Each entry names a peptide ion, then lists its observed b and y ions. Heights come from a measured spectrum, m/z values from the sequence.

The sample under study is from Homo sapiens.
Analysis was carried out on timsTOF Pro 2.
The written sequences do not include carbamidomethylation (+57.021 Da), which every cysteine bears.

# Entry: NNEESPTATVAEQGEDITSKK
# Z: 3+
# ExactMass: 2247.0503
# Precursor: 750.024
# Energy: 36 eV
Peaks
> 229.093[4387] (b2)
> 358.136[5103] (b3)
> 362.240[2896] (y3)
> 463.287[1851] (y4)
> 487.178[4746] (b4)
> 574.210[2418] (b5)
> 576.372[3284] (y5)
> 603.304[4956] (y11 2+)
> 691.398[5312] (y6)
> 703.362[4448] (y13 2+)
> 738.881[5166] (y14 2+)
> 772.311[4536] (b7)
> 789.404[4717] (y15 2+)
> 820.441[2568] (y7)
> 837.931[10000] (y16 2+)
> 843.348[2299] (b8)
> 877.463[2478] (y8)
> 881.447[3792] (y17 2+)
> 944.396[2656] (b9)
> 945.968[5674] (y18 2+)
> 1005.521[3730] (y9)
> 1010.490[3911] (y19 2+)
> 1067.511[3792] (y20 2+)
> 1134.564[2837] (y10)
> 1205.601[1105] (y11)
> 1243.544[1313] (b12)
> 1476.754[2119] (y14)
END

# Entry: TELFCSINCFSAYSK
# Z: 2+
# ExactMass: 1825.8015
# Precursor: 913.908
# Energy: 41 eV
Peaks
> 231.098[6665] (b2)
> 344.182[10000] (b3)
> 397.208[5044] (y3)
> 468.245[4121] (y4)
> 491.250[5742] (b4)
> 555.277[8379] (y5)
> 651.281[5371] (b5)
> 702.346[3518] (y6)
> 851.397[8286] (b7)
> 862.376[3057] (y7)
> 965.440[6572] (b8)
> 976.419[3193] (y8)
> 1089.503[9722] (y9)
> 1176.535[4722] (y10)
> 1272.539[3010] (b10)
> 1336.566[2593] (y11)
END

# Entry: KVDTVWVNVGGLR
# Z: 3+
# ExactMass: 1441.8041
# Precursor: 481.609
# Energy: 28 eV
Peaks
> 288.203[2421] (y2)
> 345.224[2800] (y3)
> 402.246[4946] (y4)
> 444.245[2421] (b4)
> 450.756[2274] (y8 2+)
> 471.756[3621] (b8 2+)
> 500.290[2759] (y9 2+)
> 501.314[3052] (y5)
> 543.314[2211] (b5)
> 615.357[10000] (y6)
> 714.426[2106] (y7)
> 729.393[2084] (b6)
> 828.461[1979] (b7)
> 900.505[2632] (y8)
> 942.504[3242] (b8)
END

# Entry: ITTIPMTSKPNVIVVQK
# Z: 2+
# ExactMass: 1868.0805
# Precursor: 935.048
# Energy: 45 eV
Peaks
> 316.187[7124] (b3)
> 429.271[8105] (b4)
> 473.308[9541] (y4)
> 526.324[9346] (b5)
> 758.412[10000] (b7)
> 845.444[7646] (b8)
> 896.556[5947] (y8)
> 1212.731[1830] (y11)
> 1440.824[6860] (y13)
> 1495.855[4641] (b14)
END

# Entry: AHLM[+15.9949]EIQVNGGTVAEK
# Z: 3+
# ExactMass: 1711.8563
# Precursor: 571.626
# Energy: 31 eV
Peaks
> 299.636[6030] (b5 2+)
> 322.187[5000] (b3)
> 347.193[5366] (y3)
> 420.208[4338] (b7 2+)
> 437.735[5405] (y9 2+)
> 446.261[4192] (y4)
> 469.223[10000] (b4)
> 469.742[5991] (b8 2+)
> 547.309[6323] (y5)
> 555.274[4192] (b10 2+)
> 598.265[8711] (b5)
> 604.330[3052] (y6)
> 661.352[8311] (y7)
> 711.349[8457] (b6)
> 775.394[9487] (y8)
> 821.417[2646] (y15 2+)
> 839.408[8491] (b7)
> 874.463[3381] (y9)
> 938.476[1213] (b8)
> 1002.521[4302] (y10)
END

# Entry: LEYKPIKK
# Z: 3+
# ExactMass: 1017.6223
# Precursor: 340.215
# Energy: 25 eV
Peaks
> 275.208[8965] (y2)
> 388.292[7686] (y3)
> 388.755[10000] (y6 2+)
> 485.345[7930] (y4)
> 613.440[6255] (y5)
> 776.503[7290] (y6)
END

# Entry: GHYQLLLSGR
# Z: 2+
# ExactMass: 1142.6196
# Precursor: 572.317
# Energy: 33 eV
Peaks
> 319.172[4128] (y3)
> 358.151[6978] (b3)
> 432.257[1279] (y4)
> 486.210[7964] (b4)
> 545.341[6860] (y5)
> 599.294[4592] (b5)
> 658.425[3489] (y6)
> 712.378[5874] (b6)
> 786.483[10000] (y7)
> 825.462[4534] (b7)
> 949.547[5000] (y8)
END

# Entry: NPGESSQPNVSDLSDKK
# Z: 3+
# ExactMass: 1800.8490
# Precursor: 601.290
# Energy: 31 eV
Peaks
> 295.679[10000] (y5 2+)
> 398.167[4817] (b4)
> 477.267[4653] (y4)
> 551.791[7061] (y10 2+)
> 572.231[3713] (b6)
> 590.351[3674] (y5)
> 659.336[5186] (y12 2+)
> 700.290[6572] (b7)
> 702.852[4775] (y13 2+)
> 705.378[6162] (y6)
> 792.410[3633] (y7)
> 795.884[6206] (y15 2+)
> 891.478[4734] (y8)
> 911.385[3103] (b9)
> 1005.521[3511] (y9)
> 1102.574[3877] (y10)
END

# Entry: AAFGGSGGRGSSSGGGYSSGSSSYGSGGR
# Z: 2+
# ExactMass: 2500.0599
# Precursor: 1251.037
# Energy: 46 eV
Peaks
> 376.194[6040] (y4)
> 433.215[8472] (y5)
> 491.225[6807] (b6)
> 914.396[5625] (y10)
> 1251.524[10000] (y13)
END

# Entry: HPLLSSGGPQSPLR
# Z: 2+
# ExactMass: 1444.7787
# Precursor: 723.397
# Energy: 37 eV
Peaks
> 348.203[5801] (b3)
> 472.288[8398] (y4)
> 548.319[2825] (b5)
> 635.351[8931] (b6)
> 697.399[9009] (y6)
> 749.394[9312] (b8)
> 754.421[6641] (y7)
> 811.442[9468] (y8)
> 846.447[4045] (b9)
> 898.474[6870] (y9)
> 985.506[10000] (y10)
> 1061.537[6870] (b11)
> 1098.590[7402] (y11)
> 1211.674[6870] (y12)
> 1308.727[764] (y13)
END

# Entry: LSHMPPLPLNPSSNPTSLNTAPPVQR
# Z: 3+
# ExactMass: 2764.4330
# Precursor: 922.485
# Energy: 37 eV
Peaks
> 338.182[5215] (b3)
> 388.710[6782] (b7 2+)
> 441.743[4548] (y8 2+)
> 469.223[3333] (b4)
> 596.352[8589] (y5)
> 640.852[10000] (y12 2+)
> 663.328[4275] (b6)
> 667.389[9883] (y6)
> 743.380[5688] (b14 2+)
> 768.436[5688] (y7)
> 776.412[2588] (b7)
> 842.430[7061] (b16 2+)
> 882.479[5845] (y8)
> 942.488[5605] (b18 2+)
> 986.549[3765] (b9)
> 995.521[6431] (y19 2+)
> 995.563[6392] (y9)
> 999.509[6196] (b19 2+)
> 1050.033[4353] (b20 2+)
> 1082.595[3726] (y10)
> 1085.552[5293] (b21 2+)
> 1100.590[4119] (y21 2+)
> 1100.592[2432] (b10)
> 1134.078[6157] (b22 2+)
> 1149.116[6196] (y22 2+)
> 1280.696[4626] (y12)
> 1394.739[3254] (y13)
END

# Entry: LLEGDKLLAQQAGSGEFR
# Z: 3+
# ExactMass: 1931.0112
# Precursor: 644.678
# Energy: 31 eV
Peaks
> 322.187[4702] (y2)
> 356.218[3359] (b3)
> 490.233[4216] (y9 2+)
> 508.251[2426] (y4)
> 541.316[5151] (b10 2+)
> 595.283[5000] (y5)
> 640.864[4253] (b12 2+)
> 652.305[10000] (y6)
> 656.361[5225] (b6)
> 669.375[5674] (b13 2+)
> 723.342[7241] (y7)
> 760.397[5933] (y14 2+)
> 769.445[5073] (b7)
> 851.401[6753] (y8)
> 853.429[4775] (y16 2+)
> 882.529[5073] (b8)
> 909.971[4739] (y17 2+)
> 953.567[1829] (b9)
> 979.459[4963] (y9)
> 1050.496[3545] (y10)
> 1081.625[5186] (b10)
> 1163.580[3657] (y11)
END

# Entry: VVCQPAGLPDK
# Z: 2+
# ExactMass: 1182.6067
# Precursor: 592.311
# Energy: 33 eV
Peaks
> 262.140[8145] (y2)
> 359.175[7544] (b3)
> 359.193[7671] (y3)
> 472.277[6206] (y4)
> 487.233[5386] (b4)
> 529.298[5347] (y5)
> 584.286[5303] (b5)
> 600.335[10000] (y6)
> 697.388[8921] (y7)
> 825.446[2241] (y8)
> 985.477[5215] (y9)
> 1037.508[3491] (b10)
> 1084.546[3835] (y10)
END